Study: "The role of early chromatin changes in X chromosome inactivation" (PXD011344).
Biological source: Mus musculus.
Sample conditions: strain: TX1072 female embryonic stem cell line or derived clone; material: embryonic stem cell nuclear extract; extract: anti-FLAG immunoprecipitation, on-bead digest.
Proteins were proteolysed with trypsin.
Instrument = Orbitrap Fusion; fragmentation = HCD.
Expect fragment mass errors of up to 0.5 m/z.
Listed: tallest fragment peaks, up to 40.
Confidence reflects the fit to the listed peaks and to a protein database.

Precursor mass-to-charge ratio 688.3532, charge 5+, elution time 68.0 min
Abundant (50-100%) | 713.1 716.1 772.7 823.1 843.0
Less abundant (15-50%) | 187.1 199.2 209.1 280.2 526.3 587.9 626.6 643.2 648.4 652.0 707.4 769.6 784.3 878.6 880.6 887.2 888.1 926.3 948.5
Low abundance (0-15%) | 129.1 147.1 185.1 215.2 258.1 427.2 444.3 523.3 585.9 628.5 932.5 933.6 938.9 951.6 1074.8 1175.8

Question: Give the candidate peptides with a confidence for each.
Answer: {"AHAFVVQQREEELQQTLQQEQNMLDRLR": "99%"}

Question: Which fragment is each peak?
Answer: b2 (209.1), b3 (280.2), b4 (427.2), y3 (444.3), y8 2+ (523.3), b5 (526.3), y9 2+ (587.9), b11 2+ (648.4), y10 2+ (652.0), b12 2+ or b18 3+ (713.1), y11 2+ (716.1), b13 2+ (769.6), y12 2+ (772.7), y13 2+ (823.1), y14 2+ (887.2), b16-H2O 2+ or y22 3+ (938.9)

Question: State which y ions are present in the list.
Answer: y3, y8, y9, y10, y11, y12, y13 and y14.

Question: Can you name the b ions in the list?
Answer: b2, b3, b4, b5, b11 and b13.